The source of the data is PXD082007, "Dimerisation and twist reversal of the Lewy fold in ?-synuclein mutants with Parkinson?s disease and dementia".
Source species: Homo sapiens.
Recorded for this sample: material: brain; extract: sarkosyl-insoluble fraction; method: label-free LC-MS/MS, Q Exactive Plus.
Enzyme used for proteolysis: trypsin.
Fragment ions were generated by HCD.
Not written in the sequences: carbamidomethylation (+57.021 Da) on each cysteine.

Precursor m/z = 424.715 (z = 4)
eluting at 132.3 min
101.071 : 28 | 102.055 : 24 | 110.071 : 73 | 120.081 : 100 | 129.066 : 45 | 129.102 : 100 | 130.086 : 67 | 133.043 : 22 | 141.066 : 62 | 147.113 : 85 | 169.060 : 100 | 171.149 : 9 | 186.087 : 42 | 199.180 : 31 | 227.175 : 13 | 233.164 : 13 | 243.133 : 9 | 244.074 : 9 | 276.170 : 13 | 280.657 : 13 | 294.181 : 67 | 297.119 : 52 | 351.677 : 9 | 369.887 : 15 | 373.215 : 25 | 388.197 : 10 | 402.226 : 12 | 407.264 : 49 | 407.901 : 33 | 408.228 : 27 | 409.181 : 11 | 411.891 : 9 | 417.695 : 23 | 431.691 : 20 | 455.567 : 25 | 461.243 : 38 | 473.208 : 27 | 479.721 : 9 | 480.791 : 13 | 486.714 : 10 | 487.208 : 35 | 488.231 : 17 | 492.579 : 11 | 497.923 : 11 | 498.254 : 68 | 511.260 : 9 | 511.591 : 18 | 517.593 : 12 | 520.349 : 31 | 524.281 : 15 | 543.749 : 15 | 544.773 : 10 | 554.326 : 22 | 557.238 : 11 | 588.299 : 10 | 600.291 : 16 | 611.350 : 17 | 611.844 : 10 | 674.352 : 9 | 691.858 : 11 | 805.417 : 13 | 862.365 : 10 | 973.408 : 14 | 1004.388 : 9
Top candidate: EGQCNFRFHILFK
Match probability: 99%
Formula: C78H114N22O19S
Share of listed intensity explained: 60%
Backbone bonds with an ion: 8 of 12
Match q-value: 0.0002
From protein: Neural cell adhesion molecule L1 (L1CAM, P32004)
Position in protein: 1040-1052
Observed mass: 1694.831 Da
Identified fragments: 147.113 -> y1, 294.181 -> y2, 407.264 -> y3, 520.349 -> y4, 480.791 -> y7(2+), 554.326 -> y8(2+), 369.887 -> y8(3+), 611.350 -> y9(2+), 407.901 -> y9(3+), 461.243 -> y10(3+), 129.102 -> y1-H2O, 130.086 -> y1-NH3, 276.170 -> y2-H2O, 169.060 -> b2-H2O, 297.119 -> b3-H2O, 102.055 -> a1, 186.087 -> GQ internal, 199.180 -> IL-CO internal, 227.175 -> IL internal, 588.299 -> FRFH internal, 101.071 -> immonium Q, 110.071 -> immonium H, 120.081 -> immonium F, 133.043 -> immonium C(cam)